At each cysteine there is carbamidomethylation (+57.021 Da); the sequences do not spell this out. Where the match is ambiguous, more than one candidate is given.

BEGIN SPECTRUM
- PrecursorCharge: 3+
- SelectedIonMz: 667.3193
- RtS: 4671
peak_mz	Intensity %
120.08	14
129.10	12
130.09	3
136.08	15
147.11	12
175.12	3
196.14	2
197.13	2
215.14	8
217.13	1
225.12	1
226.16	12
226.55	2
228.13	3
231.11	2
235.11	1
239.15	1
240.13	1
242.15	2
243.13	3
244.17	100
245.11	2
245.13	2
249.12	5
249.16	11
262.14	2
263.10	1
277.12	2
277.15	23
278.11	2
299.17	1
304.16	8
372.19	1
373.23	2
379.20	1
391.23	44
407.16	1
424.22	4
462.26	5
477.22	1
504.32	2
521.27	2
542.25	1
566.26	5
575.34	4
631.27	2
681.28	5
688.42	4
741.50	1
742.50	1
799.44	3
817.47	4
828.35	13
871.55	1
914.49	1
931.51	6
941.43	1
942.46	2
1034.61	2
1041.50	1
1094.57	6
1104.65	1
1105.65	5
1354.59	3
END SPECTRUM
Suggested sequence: EFLQKPDNSIFDFDER
Confidence: 0.99
Modified residues: none
Chemical formula: C90H130N22O30
Cleavages seen: 8 of 15
Source protein: 4-alpha-L-fucosyltransferase (Fuc4NAc transferase) (Ferpe_1102, H9UCG3)
Taxon: Fervidobacterium pennivorans
Fragment matches: 175.12 = y1; 304.16 = y2; 566.26 = y4; 681.28 = y5; 828.35 = y6; 941.43 = y7; 1354.59 = y11; 277.12 = b2; 372.19 = b3-18; 1041.50 = b9-18; 249.12 = a2; 120.08 = imm. F

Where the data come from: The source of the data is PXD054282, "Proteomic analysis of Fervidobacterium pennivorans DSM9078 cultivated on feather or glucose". The sample is from Fervidobacterium pennivorans DSM 9078. Peptides were generated by digestion with trypsin. Data were collected on Orbitrap Exploris 480.